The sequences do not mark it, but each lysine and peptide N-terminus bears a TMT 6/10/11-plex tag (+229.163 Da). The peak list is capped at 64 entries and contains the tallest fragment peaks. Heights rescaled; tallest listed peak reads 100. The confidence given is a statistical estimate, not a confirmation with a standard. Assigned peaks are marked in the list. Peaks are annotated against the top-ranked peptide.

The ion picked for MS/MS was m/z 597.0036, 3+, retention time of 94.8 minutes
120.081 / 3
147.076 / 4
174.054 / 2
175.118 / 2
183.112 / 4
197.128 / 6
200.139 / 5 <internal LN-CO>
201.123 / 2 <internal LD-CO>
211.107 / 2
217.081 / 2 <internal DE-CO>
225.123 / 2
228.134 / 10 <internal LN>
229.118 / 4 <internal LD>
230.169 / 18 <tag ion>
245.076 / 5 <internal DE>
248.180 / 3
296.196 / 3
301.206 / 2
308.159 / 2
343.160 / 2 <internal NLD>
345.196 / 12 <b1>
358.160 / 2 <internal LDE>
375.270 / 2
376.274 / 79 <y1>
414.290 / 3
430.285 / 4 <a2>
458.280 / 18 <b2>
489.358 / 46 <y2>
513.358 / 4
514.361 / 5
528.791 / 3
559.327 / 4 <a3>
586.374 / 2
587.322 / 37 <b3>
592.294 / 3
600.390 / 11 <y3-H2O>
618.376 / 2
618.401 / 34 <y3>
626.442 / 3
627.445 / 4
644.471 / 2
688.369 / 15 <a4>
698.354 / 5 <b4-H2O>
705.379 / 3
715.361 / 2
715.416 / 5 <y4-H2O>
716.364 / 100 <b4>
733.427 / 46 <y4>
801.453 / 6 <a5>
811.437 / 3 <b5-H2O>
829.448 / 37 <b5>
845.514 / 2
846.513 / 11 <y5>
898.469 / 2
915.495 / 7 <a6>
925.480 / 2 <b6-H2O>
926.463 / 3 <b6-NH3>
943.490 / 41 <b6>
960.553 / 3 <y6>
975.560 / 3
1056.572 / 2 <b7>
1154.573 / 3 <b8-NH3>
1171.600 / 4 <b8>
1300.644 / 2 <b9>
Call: DIEELNLDEIK, probability 0.99
Modifications: only the fixed ones
Chemical formula: C73[13C]8H135N15[15N]2O27
Precursor error: -1.8 ppm
Backbone bonds with an ion: 10 of 10
Protein match: UDP-N-acetylglucosamine diphosphorylase (mmy, Q8IGT8)
Organism: Drosophila melanogaster
Precursor neutral mass: 1787.989 Da
Residues whose order the peaks leave open: none

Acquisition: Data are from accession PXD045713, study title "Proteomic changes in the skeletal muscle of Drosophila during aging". The sample was obtained from Drosophila melanogaster. Recorded for this sample: run type: fraction series; strain: w1118; material: thorax (skeletal muscle), male; mixed conditions: age 1 week and 8 weeks; fraction: 4. Cleaved with trypsin. Instrument: Orbitrap Fusion (fragmentation by HCD).